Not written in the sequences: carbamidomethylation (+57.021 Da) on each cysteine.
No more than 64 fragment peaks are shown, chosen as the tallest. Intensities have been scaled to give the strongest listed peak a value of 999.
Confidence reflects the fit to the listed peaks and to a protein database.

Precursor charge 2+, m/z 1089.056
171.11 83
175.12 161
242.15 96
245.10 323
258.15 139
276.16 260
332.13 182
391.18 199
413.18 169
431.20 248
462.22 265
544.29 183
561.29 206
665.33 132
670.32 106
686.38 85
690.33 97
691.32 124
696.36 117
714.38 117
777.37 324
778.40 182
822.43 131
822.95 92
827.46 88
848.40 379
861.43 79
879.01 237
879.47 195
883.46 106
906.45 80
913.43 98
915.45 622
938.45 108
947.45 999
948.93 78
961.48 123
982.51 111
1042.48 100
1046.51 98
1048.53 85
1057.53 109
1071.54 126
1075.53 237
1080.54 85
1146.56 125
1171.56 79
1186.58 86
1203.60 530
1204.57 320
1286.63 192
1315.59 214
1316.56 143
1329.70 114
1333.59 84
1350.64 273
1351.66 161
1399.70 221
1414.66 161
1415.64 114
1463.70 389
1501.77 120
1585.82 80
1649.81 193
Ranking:
1. LGIPM(+15.99)SVLM(+15.99)GANIASEVADEK: 0.99
Modifications: oxidation on M5 and oxidation on M9
Explained intensity: 66%
Cleavages seen: 16 of 20
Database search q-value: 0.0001
From protein: Glycerol-3-phosphate dehydrogenase [NAD(+)], cytoplasmic (GPD1, P21695)
Organism: Homo sapiens
Neutral mass: 2176.097 Da
Peak identities:
m/z 947.45: y18²⁺
m/z 915.45: y18-CH4SO²⁺
m/z 1203.60: y12
m/z 1463.70: y14
m/z 848.40: y8
m/z 777.37: y7
m/z 245.10: internal PM(+15.99)
m/z 1350.64: y13
m/z 462.22: y4
m/z 276.16: y2
m/z 431.20: internal PM(+15.99)SV
m/z 1075.53: y10
m/z 1399.70: y14-CH4SO
m/z 561.29: y5
m/z 391.18: y3
m/z 1649.81: y16
m/z 1286.63: y13-CH4SO
m/z 332.13: internal PM(+15.99)S
m/z 258.15: y2-H2O
m/z 1146.56: y11
m/z 691.32: internal PM(+15.99)SVLM(+15.99)
m/z 961.48: y9
m/z 696.36: b7-H2O
m/z 714.38: b7
m/z 1329.70: b13
m/z 1057.53: y10-H2O
m/z 938.45: y18-H2O²⁺
m/z 690.33: y6
m/z 827.46: b8
m/z 1186.58: y12-NH3
m/z 1080.54: precursor-NH3²⁺
m/z 1333.59: y13-NH3
m/z 171.11: b2
m/z 1585.82: y16-CH4SO

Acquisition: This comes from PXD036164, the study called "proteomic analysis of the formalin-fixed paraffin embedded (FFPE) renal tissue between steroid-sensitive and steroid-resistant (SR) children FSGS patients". Sample species: Homo sapiens. Experimental condition: material: kidney biopsy, formalin-fixed paraffin-embedded; clinical group: focal segmental glomerulosclerosis (children). Protein cleavage by trypsin. Fragment spectra were generated by HCD and measured on Q Exactive HF.